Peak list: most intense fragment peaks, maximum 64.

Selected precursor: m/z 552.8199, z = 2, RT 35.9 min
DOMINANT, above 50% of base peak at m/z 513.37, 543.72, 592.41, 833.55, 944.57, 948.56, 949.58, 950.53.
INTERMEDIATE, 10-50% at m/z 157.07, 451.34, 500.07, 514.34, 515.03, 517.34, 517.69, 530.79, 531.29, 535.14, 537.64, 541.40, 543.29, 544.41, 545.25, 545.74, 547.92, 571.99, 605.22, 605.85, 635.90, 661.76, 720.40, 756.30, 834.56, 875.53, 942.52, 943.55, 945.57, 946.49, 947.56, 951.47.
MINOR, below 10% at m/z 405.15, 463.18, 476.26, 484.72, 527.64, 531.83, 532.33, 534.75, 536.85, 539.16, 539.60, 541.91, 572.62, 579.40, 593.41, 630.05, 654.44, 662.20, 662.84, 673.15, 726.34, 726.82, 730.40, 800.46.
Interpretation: (+304.21)-GTEQLPR
Confidence: fairly confident
PTMs: a TMTpro tag on the N-terminus; Elemental formula: C41[13C]7H82N12[15N]2O15; Precursor mass error: -0.6 ppm; Explained intensity: 27%; Bonds covered: 4 of 6; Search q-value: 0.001; Precursor neutral mass: 1103.625 Da; Order not fixed by the main ion series: G1-T2, P6-R7
Assigned peaks: y1-H2O 157.07, b2 463.18, y4 513.37, y4+i 514.34, precursor-H2O(2+) 543.72, b3 592.41, b3+i 593.41, b4 720.40, y6-NH3 726.34, b5 833.55, b5+i 834.56

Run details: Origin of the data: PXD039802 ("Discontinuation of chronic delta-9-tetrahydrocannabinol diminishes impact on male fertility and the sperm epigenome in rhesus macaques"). The origin of the sample is Macaca mulatta. Sample conditions: run type: fraction series; material: seminal fluid; mixed conditions: pre-THC, moderate THC, heavy THC and post-discontinuation samples plus pooled reference. Digestion was done with trypsin. The spectra were recorded on Orbitrap Fusion. Fragment m/z values are accurate only to about 0.5.